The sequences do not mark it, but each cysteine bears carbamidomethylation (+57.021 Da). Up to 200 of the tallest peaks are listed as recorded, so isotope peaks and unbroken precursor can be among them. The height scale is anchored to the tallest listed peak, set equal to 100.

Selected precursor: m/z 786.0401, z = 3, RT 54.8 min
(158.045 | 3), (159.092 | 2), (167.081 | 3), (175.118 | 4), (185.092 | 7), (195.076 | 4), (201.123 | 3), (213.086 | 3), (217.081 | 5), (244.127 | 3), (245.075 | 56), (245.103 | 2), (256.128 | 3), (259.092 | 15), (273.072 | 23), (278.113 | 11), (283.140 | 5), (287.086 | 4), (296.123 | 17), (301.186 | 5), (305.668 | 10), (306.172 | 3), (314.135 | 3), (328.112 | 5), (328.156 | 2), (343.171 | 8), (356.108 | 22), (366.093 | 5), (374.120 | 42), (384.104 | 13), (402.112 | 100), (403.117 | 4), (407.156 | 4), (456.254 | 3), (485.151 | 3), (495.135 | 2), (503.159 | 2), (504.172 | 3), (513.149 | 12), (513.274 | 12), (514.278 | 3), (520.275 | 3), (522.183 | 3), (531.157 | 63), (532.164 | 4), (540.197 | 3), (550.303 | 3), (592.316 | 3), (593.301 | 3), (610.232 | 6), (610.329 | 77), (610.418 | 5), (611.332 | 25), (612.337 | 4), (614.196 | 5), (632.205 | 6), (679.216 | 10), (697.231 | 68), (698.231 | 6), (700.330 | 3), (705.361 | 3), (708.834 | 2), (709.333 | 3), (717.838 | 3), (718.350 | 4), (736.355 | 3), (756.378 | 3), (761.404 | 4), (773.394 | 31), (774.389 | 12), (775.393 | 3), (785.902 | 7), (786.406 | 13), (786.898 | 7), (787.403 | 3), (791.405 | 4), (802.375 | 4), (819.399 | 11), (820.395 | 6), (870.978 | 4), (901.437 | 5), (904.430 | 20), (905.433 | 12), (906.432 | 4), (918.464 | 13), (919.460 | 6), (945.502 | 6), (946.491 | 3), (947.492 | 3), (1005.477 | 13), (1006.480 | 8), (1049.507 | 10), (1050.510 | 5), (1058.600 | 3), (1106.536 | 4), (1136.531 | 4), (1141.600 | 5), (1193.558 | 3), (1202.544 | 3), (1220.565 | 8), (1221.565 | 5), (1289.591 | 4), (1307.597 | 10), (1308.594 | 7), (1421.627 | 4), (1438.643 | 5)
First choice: KDLYANNVMSGGTTMYPGIAD[-18.0106]R
Est. probability: 0.85
Mods: dehydration on D21
Chemical formula: C101H158N28O33S2
Calculated monoisotopic mass: 2355.0988 Da
Precursor mass error: -0.1 ppm
Share of listed intensity explained: 36%
Bond coverage: 17 of 21
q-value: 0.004
Species: Mus musculus
Neutral mass: 2355.098 Da
Stretches of unproven order: K1-D2, L3-Y4, A5-N6, A20-D21
Assignments: 175.12 y1 | 244.13 b2 | 305.67 y6^2+ | 306.17 y6^2+ iso1 | 343.17 y3 | 456.25 y4 | 513.27 y5 | 514.28 y5 iso1 | 520.28 b4 | 592.32 y6-H2O | 593.30 y6-NH3 | 610.33 y6 | 611.33 y6 iso1 | 612.34 y6 iso2 | 705.36 b6 | 717.84 b14-H2O^2+ | 773.39 y7 | 791.41 a7 | 802.38 b7-NH3 | 819.40 b7 | 820.40 b7 iso1 | 901.44 b8-NH3 | 904.43 y8 | 905.43 y8 iso1 | 906.43 y8 iso2 | 918.46 b8 | 919.46 b8 iso1 | 1005.48 y9 | 1006.48 y9 iso1 | 1049.51 b9 | 1050.51 b9 iso1 | 1106.54 y10 | 1136.53 b10 | 1193.56 b11 | 1202.54 y12-H2O | 1220.57 y12 | 1221.57 y12 iso1 | 1289.59 y13-H2O | 1307.60 y13 | 1308.59 y13 iso1 | 1421.63 y14-NH3 | 1438.64 y14

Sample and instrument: Sampled organism(s): Mus musculus. The sample: material: tibialis anterior muscle (pooled); extract: diGly (K-ε-GG) ubiquitin remnant peptide enrichment. The protein sample was treated with trypsin for digestion. For these measurements the instrument was Orbitrap Fusion Lumos and fragmentation was done by HCD.